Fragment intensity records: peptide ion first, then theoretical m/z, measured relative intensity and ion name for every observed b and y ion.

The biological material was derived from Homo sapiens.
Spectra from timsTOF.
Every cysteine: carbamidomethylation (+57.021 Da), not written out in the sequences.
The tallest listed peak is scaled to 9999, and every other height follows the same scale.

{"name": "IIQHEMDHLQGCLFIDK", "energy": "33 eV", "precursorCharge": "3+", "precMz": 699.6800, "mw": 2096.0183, "ions": [[262.140, 4372, "y2+"], [355.234, 5815, "b3+"], [375.224, 5722, "y3+"], [502.735, 2279, "b8++"], [522.292, 465, "y4+"], [615.819, 5024, "y10++"], [623.306, 3952, "b10++"], [731.832, 3581, "b12++"], [788.374, 4975, "b13++"], [795.407, 2697, "y6+"], [803.374, 9999, "y13++"], [852.428, 1675, "y7+"], [867.403, 3535, "b7+"], [871.903, 6186, "y14++"], [935.932, 3161, "y15++"], [980.487, 1534, "y8+"], [1004.462, 2605, "b8+"], [1093.571, 1999, "y9+"]]}

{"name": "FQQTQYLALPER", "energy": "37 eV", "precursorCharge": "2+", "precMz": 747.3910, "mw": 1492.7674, "ions": [[276.134, 3515, "b2+"], [401.214, 7421, "y3+"], [404.193, 3437, "b3+"], [505.241, 8359, "b4+"], [514.298, 6718, "y4+"], [585.336, 9765, "y5+"], [698.420, 9999, "y6+"], [796.362, 703, "b6+"], [861.483, 6484, "y7+"], [909.446, 3828, "b7+"], [989.541, 4687, "y8+"], [1090.589, 3593, "y9+"], [1093.568, 3593, "b9+"], [1218.648, 3672, "y10+"]]}

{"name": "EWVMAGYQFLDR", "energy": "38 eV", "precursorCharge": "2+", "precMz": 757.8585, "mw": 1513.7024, "ions": [[316.129, 5693, "b2+"], [415.198, 9999, "b3+"], [546.238, 3691, "b4+"], [550.298, 4460, "y4+"], [837.360, 3076, "b7+"], [841.420, 4846, "y6+"], [898.442, 6308, "y7+"], [969.479, 2230, "y8+"], [1100.519, 3076, "y9+"], [1199.588, 1692, "y10+"]]}

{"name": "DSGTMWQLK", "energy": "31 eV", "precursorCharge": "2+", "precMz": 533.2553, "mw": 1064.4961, "ions": [[260.197, 9999, "y2+"], [388.255, 6689, "y3+"], [492.176, 7192, "b5+"], [574.335, 4316, "y4+"], [678.255, 3166, "b6+"], [705.375, 4748, "y5+"], [806.314, 3525, "b7+"], [806.423, 4028, "y6+"], [863.444, 6620, "y7+"], [950.476, 935, "y8+"]]}

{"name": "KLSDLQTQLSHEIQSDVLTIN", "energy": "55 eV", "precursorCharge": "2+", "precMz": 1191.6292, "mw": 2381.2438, "ions": [[444.245, 9213, "b4+"], [460.277, 1011, "y4+"], [559.345, 6406, "y5+"], [786.436, 9662, "b7+"], [889.463, 9999, "y8+"], [1251.669, 5395, "b11+"]]}

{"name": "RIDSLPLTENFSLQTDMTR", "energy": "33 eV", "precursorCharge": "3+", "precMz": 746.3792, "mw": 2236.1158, "ions": [[341.698, 7543, "b6++"], [472.251, 6401, "b4+"], [522.234, 6928, "y4+"], [549.766, 7631, "y9++"], [585.336, 7631, "b5+"], [623.282, 1140, "y5+"], [643.841, 6489, "b11++"], [687.357, 5615, "b12++"], [751.340, 4123, "y6+"], [795.472, 789, "b7+"], [864.424, 5000, "y7+"], [896.520, 4299, "b8+"], [951.456, 4211, "y8+"], [1025.563, 9999, "b9+"], [1139.605, 1666, "b10+"], [1341.610, 7455, "y11+"]]}

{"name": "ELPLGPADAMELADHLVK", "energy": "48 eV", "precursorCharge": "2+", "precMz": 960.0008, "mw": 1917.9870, "ions": [[496.324, 8910, "y4+"], [510.292, 9403, "b5+"], [611.351, 7426, "y5+"], [682.388, 5146, "y6+"], [864.446, 9999, "b9+"], [924.515, 5444, "y8+"], [995.487, 5839, "b10+"], [1055.555, 4555, "y9+"], [1126.593, 5644, "y10+"], [1409.709, 5248, "y13+"], [1466.731, 891, "y14+"]]}

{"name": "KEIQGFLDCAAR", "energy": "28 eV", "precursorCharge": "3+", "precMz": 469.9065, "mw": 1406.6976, "ions": [[317.193, 6142, "y3+"], [371.229, 5214, "b3+"], [466.248, 6215, "b8++"], [477.224, 5927, "y4+"], [499.287, 4357, "b4+"], [519.245, 4284, "y9++"], [546.263, 7070, "b9++"], [556.309, 7143, "b5+"], [592.251, 9999, "y5+"], [703.377, 6000, "b6+"], [705.335, 7211, "y6+"], [816.461, 3427, "b7+"]]}

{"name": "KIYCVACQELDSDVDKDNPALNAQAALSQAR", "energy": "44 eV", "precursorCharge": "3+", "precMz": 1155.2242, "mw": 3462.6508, "ions": [[458.254, 3266, "y9++"], [716.405, 6635, "y7+"], [1020.456, 6435, "b17++"], [1023.475, 6235, "b8+"], [1029.544, 2773, "y10+"], [1042.522, 9999, "y20++"], [1152.518, 3366, "b9+"], [1156.578, 8813, "y22++"], [1221.099, 3366, "y23++"], [1310.604, 5839, "b23++"], [1374.634, 6733, "b24++"]]}

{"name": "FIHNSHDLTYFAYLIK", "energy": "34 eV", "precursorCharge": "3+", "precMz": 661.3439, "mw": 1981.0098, "ions": [[260.197, 4577, "y2+"], [368.680, 7773, "b6++"], [398.219, 5663, "b3+"], [426.193, 5781, "b7++"], [482.735, 7167, "b8++"], [512.262, 4338, "b4+"], [533.259, 5122, "b9++"], [536.344, 3012, "y4+"], [599.294, 2651, "b5+"], [607.381, 9999, "y5+"], [614.791, 3735, "b10++"], [688.325, 3432, "b11++"], [723.844, 4157, "b12++"], [754.450, 2469, "y6+"], [792.906, 3554, "y13++"], [805.375, 4216, "b13++"], [851.379, 2529, "b7+"], [861.436, 3193, "y14++"], [861.917, 3132, "b14++"], [917.513, 5600, "y7+"], [918.459, 3432, "b15++"], [1018.561, 5903, "y8+"]]}

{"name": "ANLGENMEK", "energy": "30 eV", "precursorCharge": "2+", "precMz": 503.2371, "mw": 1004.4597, "ions": [[407.196, 9999, "y3+"], [485.235, 5932, "b5+"], [521.239, 6342, "y4+"], [650.281, 3242, "y5+"], [707.303, 9794, "y6+"], [730.319, 6967, "b7+"], [820.387, 1448, "y7+"], [934.430, 3379, "y8+"]]}

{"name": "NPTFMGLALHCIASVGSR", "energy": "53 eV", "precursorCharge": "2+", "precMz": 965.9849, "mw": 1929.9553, "ions": [[313.151, 3195, "b3+"], [319.172, 5327, "y3+"], [460.219, 8276, "b4+"], [505.273, 5737, "y5+"], [576.310, 4836, "y6+"], [591.260, 9999, "b5+"], [648.281, 4589, "b6+"], [689.394, 4262, "y7+"], [761.365, 5000, "b7+"], [832.402, 901, "b8+"], [849.425, 3769, "y8+"], [945.486, 8276, "b9+"], [986.484, 5820, "y9+"], [1099.568, 4099, "y10+"], [1170.605, 3032, "y11+"], [1340.710, 5576, "y13+"]]}

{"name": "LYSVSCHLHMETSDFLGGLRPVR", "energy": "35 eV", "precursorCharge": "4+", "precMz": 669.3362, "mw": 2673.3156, "ions": [[364.187, 7353, "b3+"], [371.240, 3884, "y3+"], [507.814, 7934, "y9++"], [659.367, 4462, "y12++"], [723.889, 9999, "y13++"], [773.345, 909, "b13++"], [789.409, 9667, "y14++"], [847.377, 4958, "b7+"], [857.938, 6611, "y15++"], [914.480, 6694, "y16++"], [983.010, 6279, "y17++"], [1106.541, 3388, "y19++"]]}